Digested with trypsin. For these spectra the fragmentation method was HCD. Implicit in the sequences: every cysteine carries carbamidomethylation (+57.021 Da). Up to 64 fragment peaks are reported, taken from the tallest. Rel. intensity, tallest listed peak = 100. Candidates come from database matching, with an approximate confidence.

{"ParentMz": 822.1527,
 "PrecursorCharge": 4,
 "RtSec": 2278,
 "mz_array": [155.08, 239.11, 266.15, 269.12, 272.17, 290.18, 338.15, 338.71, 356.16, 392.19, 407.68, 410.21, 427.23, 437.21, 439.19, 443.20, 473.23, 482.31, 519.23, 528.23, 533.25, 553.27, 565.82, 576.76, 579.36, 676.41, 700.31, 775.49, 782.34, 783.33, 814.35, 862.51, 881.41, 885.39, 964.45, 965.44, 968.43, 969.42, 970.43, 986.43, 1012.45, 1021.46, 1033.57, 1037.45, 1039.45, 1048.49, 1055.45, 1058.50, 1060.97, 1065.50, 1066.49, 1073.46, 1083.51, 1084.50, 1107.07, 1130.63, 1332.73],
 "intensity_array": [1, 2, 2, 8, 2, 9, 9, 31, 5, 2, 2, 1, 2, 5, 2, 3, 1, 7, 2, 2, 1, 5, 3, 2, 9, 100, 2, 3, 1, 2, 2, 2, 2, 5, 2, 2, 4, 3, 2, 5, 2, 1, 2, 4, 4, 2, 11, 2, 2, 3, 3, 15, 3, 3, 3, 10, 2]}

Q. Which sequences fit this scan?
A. THTNVM[Oxidation]NATSPPAGSNGNSVTTPGNSVPPPLPR
Confidence in the match: 0.99

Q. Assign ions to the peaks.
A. int(PG) = 155.08 | b(2) = 239.11 | int(PPA) = 266.15 | int(PGN) = 269.12 | y(2) = 272.17 | y(5)²⁺ = 290.18 | y(6)²⁺ = 338.71 | int(PGNS) = 356.16 | b(7)²⁺ = 407.68 | b(8)²⁺ = 443.20 | y(4) = 482.31 | b(10)-H2O²⁺ = 528.23 | b(5) = 553.27 | y(11)²⁺ = 565.82 | b(11)-H2O²⁺ = 576.76 | y(5) = 579.36 | y(6) = 676.41 | b(6) = 700.31 | y(7) = 775.49 | b(7) = 814.35 | y(8) = 862.51 | b(8) = 885.39 | b(9)-H2O = 968.43 | b(9)-NH3 = 969.42 | b(9) = 986.43 | y(10) = 1033.57 | b(10)-H2O = 1055.45 | b(10) = 1073.46 | y(23)²⁺ = 1107.07 | y(11) = 1130.63 | y(13) = 1332.73